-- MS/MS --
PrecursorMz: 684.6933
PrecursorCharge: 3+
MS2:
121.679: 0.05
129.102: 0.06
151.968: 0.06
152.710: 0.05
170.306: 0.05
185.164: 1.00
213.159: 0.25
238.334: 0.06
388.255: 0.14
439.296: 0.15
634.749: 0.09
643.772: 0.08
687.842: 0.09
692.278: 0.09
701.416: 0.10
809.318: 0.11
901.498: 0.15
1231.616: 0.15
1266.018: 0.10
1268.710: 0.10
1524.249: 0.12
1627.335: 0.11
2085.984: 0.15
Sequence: LVAFDKFDNTAEALEAVAK
Match probability: 90%
Other candidates: nothing close
Calculated monoisotopic mass: 2051.0575 Da | Error: +0.3 ppm | Share of listed intensity explained: 56% | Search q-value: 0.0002
Assigned peaks: {"y1-H2O": 129.102, "a2": 185.164, "b2": 213.159, "y4": 388.255, "y7": 701.416, "y9": 901.498, "y12": 1231.616}

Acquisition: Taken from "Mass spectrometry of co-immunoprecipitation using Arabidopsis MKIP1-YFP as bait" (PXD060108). Organism of origin: Arabidopsis thaliana. Experimental condition: strain: Col-0; extract: anti-YFP co-immunoprecipitate. The peptides result from digestion with trypsin. Spectrometer: Q Exactive. Multiply charged fragments may be listed at their singly charged m/z, since the data were charge-deconvoluted.